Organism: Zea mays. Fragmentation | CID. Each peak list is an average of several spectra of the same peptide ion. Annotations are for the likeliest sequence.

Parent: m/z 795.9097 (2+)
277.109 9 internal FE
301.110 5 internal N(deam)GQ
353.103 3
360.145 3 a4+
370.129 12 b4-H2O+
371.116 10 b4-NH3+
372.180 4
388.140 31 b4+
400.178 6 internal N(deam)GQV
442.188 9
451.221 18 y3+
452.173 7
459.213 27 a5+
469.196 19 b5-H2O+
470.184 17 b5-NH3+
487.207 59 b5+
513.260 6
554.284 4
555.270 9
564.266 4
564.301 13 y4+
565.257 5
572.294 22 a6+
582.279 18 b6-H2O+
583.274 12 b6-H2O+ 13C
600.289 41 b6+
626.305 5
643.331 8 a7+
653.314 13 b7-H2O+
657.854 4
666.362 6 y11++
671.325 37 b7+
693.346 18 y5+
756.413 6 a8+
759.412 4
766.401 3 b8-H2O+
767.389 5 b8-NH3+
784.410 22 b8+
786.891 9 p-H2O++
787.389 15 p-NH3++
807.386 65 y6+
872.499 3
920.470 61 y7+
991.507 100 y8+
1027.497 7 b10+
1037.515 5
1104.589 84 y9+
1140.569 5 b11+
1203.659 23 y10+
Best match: SN(deam)GQVLAINEIFER (99%)
Elemental formula: C69H111N19O24
Calculated mass: 1589.8049 Da
Matched intensity: 92%
Residues the ladder does not order: S1-G3, F12-R14